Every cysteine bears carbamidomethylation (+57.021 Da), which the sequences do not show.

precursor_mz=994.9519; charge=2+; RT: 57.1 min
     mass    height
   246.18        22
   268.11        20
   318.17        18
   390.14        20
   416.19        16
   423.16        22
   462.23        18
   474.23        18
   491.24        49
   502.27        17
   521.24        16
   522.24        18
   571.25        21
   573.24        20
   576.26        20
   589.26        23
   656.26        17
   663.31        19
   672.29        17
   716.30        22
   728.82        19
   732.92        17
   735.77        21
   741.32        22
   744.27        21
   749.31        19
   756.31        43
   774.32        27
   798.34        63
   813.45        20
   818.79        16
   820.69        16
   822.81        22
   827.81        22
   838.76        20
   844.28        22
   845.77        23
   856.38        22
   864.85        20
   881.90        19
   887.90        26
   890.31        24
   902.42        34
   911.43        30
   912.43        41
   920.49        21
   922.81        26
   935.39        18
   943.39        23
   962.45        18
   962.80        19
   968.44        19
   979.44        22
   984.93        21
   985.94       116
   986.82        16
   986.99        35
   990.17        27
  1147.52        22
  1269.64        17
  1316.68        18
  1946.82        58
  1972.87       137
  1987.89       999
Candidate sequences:
1. SQTQASTSTWLGGYDCVK (confidence 90%)
PTMs: only the fixed ones
Calculated mass: 1987.8946 Da
Cleavages seen: 5 of 17
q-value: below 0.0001
Residues whose order the peaks leave open: S1-W10, G13-Y14, D15-C16, V17-K18
Peak assignments: prec-H2O 2+ at 985.94 | y(7) at 798.34 | y(8) at 911.43 | b(8)-NH3 at 774.32 | y(2) at 246.18 | y(6) at 741.32 | y(13)-NH3 2+ at 728.82 | y(4) at 521.24

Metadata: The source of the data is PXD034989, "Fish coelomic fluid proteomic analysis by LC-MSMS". Protease for the digest: trypsin. MS/MS acquired on timsTOF Pro.